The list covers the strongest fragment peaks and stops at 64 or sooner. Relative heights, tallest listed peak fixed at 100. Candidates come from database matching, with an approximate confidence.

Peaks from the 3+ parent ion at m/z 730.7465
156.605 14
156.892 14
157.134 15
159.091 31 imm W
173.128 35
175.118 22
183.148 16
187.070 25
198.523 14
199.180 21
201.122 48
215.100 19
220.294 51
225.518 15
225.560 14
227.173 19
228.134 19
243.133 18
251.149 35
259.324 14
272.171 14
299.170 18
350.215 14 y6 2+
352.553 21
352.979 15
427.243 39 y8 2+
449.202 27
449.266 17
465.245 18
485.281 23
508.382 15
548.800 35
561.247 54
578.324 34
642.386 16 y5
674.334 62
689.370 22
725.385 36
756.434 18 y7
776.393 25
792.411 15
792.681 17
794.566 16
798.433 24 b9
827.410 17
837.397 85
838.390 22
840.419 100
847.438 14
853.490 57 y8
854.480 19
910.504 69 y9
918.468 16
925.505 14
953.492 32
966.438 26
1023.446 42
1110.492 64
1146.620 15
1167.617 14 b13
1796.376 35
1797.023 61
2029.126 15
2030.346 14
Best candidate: LGVGETLGALNAALGPGGPVWIK - 0.90
Calculated mass: 2189.2208 Da | Explained intensity: 16% | Bonds covered: 7 of 22 | Protein match: DALR anticodon-binding domain-containing protein 3 (DALRD3, Q5D0E6) | Species: Homo sapiens | Residues whose order the peaks leave open: L1-A9, L10-A13, P19-K23

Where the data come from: Sample from Homo sapiens. Recorded for this sample: strain: HEK293; material: cell lysate; extract: GFP-Trap affinity pull-down. The proteins were cleaved with trypsin. How were the spectra acquired? On Q Exactive HF-X, using HCD.